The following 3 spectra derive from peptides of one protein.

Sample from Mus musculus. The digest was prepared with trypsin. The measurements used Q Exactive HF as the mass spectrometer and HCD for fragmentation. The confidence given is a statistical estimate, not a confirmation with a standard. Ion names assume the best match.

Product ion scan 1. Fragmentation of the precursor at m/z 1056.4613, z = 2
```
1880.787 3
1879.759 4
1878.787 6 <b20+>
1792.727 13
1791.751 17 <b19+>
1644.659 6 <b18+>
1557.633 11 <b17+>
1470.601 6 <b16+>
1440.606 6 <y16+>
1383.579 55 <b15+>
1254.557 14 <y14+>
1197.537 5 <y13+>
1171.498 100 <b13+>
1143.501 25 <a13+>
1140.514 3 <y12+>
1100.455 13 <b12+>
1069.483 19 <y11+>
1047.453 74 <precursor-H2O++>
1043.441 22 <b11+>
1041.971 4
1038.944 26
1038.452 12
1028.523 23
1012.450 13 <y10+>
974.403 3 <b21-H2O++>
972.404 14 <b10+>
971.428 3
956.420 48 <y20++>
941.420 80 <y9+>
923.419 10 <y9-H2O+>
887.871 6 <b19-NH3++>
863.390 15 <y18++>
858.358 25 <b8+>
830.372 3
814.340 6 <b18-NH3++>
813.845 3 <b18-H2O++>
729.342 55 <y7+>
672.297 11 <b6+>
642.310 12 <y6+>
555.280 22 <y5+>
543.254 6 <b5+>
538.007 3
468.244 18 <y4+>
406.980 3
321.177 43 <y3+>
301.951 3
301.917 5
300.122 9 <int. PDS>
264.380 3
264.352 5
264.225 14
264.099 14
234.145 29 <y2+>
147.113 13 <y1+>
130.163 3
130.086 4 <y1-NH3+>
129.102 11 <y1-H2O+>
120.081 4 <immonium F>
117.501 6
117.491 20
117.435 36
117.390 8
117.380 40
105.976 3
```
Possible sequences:
1. AEGEREGEGGAGAPDSSSFSSK: 99%

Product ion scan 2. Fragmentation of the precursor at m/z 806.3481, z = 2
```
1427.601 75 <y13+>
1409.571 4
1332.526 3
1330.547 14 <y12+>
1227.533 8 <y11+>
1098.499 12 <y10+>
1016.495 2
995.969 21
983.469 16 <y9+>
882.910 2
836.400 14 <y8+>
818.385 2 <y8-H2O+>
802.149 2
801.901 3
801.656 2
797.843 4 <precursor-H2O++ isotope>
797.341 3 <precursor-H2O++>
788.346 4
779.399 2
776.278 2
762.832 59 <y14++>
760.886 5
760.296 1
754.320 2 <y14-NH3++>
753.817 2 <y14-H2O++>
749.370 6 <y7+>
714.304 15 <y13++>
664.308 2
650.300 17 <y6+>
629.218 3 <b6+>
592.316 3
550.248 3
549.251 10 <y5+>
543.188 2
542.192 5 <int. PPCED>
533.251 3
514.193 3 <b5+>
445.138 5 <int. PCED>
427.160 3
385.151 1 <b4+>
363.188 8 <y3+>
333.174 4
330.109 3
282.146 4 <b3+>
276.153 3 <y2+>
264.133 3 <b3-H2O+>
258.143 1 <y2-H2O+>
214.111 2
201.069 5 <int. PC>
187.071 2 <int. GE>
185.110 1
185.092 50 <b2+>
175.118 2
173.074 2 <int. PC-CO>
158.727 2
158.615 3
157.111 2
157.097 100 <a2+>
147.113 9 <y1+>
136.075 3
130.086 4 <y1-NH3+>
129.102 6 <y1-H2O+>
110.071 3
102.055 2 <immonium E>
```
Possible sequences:
1. SPPCEDFSVTGESEK: 99%

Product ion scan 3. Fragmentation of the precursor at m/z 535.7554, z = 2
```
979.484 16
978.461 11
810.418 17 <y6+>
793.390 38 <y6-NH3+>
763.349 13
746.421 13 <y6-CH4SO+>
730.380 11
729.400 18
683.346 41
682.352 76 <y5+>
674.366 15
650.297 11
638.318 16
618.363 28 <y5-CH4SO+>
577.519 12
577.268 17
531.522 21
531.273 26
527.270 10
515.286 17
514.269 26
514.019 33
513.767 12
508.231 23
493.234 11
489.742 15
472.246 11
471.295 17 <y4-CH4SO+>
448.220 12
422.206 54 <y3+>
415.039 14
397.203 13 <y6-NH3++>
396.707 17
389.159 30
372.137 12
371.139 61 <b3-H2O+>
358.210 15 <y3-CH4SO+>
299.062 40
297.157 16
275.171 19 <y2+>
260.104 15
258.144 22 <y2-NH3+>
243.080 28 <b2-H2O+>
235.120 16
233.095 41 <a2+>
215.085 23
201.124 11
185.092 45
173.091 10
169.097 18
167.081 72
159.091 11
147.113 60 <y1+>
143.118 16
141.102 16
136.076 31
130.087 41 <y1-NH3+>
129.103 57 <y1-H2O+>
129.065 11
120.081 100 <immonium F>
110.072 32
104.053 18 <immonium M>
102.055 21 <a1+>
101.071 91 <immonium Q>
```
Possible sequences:
1. EMQFLM(+15.99)QK: 99%

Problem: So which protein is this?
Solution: Microtubule-associated protein 1A (Map1a, Q9QYR6).